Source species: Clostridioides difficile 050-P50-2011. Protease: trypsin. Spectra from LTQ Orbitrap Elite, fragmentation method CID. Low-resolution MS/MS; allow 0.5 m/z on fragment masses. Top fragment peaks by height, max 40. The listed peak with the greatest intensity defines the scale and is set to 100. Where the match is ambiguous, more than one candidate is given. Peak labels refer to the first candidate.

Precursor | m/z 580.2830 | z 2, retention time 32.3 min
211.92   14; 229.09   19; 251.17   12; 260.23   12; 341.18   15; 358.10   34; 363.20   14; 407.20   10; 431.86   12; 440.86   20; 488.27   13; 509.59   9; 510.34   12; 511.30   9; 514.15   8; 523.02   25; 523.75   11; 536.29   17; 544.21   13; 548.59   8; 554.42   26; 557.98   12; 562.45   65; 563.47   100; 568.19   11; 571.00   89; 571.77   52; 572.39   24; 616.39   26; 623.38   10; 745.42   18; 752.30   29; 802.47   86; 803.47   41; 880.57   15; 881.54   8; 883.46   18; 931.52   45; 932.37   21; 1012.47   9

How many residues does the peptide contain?
Peptide length = 10 residues.

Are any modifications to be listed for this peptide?
No, there is none to report.

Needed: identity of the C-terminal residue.
Lysine, K.

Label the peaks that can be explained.
y2 at 260.23; y4 at 488.27; y5 at 616.39; y6 at 745.42; y7 at 802.47; y8 at 931.52; b2 at 229.09; b3 at 358.10; b5 at 544.21; b3-NH3 at 341.18; p-H2O^2 at 571.00; y7+i at 803.47; y8+i at 932.37

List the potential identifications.
NNEGEQDILK, secure

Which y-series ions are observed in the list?
y2, y4, y5, y6, y7 and y8.

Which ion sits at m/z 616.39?
That peak, m/z 616.39, is y5: the last 5 residues (QDILK), charge 1+.